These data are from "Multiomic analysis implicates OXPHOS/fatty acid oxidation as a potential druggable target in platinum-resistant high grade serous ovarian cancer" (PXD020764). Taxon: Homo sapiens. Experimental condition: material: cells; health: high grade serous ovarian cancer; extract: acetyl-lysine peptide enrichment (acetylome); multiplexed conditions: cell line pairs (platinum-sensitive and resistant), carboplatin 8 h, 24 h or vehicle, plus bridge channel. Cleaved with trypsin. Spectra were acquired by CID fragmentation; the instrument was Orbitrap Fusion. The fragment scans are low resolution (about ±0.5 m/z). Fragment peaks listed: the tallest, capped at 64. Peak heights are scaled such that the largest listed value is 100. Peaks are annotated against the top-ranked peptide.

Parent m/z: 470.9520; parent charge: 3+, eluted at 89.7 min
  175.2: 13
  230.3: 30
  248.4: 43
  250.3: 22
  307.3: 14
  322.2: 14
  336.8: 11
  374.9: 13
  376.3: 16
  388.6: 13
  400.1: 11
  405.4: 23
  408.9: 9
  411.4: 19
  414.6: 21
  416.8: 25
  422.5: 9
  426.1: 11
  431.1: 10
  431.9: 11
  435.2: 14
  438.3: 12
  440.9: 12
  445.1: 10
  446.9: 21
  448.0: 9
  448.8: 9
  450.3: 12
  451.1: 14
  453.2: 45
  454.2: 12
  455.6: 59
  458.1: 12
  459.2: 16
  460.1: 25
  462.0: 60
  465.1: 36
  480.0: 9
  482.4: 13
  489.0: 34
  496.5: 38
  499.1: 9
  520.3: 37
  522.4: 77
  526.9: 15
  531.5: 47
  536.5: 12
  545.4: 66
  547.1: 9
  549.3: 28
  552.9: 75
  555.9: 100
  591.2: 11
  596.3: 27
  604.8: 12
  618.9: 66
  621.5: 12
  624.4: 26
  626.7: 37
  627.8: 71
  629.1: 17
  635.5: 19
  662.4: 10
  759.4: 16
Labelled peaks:
| m/z | ion |
|---|---|
| 175.2 | y1 |
| 322.2 | y2 |
| 435.2 | y3 |
| 522.4 | y4 |
| 635.5 | y5 |
| 400.1 | y6^2+ |
| 250.3 | b2^2+ |
| 307.3 | b3^2+ |
| 489.0 | b6^2+ |
| 545.4 | b7^2+ |
| 618.9 | b8^2+ |
| 482.4 | b2-NH3 |
| 596.3 | b3-NH3 |
| 465.1 | precursor-H2O^3+ |
Ranking:
1. [TMT6plex]-IRNYLSIFR: secure, 99%
Modified residues: a TMT 6/10/11-plex tag on the N-terminus
Mass error: -0.3 ppm
Bonds covered: 7 of 8
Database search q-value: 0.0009
Observed mass: 1409.834 Da
Order not fixed by the main ion series: I1-R2